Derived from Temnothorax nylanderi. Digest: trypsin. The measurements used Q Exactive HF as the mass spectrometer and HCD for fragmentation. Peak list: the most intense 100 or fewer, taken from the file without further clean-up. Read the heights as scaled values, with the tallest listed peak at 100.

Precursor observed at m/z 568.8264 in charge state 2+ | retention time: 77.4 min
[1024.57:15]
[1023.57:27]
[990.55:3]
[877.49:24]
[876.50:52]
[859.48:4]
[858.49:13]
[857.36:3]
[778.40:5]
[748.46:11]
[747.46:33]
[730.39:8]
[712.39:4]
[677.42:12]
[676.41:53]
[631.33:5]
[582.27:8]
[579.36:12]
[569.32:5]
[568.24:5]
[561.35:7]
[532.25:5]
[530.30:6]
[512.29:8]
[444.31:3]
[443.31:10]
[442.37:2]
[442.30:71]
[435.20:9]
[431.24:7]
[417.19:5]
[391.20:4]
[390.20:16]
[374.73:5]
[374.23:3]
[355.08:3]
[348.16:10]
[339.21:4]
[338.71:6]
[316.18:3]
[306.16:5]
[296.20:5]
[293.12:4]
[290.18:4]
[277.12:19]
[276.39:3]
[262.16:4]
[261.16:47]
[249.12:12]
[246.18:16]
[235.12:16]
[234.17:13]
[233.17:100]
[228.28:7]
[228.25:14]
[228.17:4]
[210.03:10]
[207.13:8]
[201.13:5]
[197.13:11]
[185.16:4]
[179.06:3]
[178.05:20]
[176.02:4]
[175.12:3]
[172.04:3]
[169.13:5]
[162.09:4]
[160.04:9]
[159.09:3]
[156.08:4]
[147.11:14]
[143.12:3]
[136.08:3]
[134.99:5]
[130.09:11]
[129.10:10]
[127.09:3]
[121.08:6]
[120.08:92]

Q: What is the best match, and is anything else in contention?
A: IFEAPHPVVK
P(correct): 0.99
Competing matches: nothing close

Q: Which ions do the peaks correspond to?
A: 120.08 is Imm-F | 121.08 is Imm-F iso1 | 129.10 is y1-H2O+ | 130.09 is y1-NH3+ | 147.11 is y1+ | 169.13 is PV-CO internal | 197.13 is PV internal | 207.13 is PH-CO internal | 228.17 is y2-H2O+ | 233.17 is a2+ | 234.17 is a2+ iso1 | 235.12 is PH internal | 246.18 is y2+ | 249.12 is FE-CO internal | 261.16 is b2+ | 262.16 is b2+ iso1 | 277.12 is FE internal | 290.18 is y5++ | 296.20 is PVV internal | 306.16 is APH internal | 338.71 is y6++ | 339.21 is y6++ iso1 | 348.16 is FEA internal | 374.23 is y7++ | 390.20 is b3+ | 391.20 is b3+ iso1 | 431.24 is PHPV internal | 435.20 is EAPH internal | 442.30 is y4+ | 443.31 is y4+ iso1 | 444.31 is y4+ iso2 | 512.29 is y9++ | 579.36 is y5+ | 676.41 is y6+ | 677.42 is y6+ iso1 | 747.46 is y7+ | 748.46 is y7+ iso1 | 876.50 is y8+ | 877.49 is y8+ iso1 | 990.55 is b9+ | 1023.57 is y9+ | 1024.57 is y9+ iso1

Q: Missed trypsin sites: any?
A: No site was missed.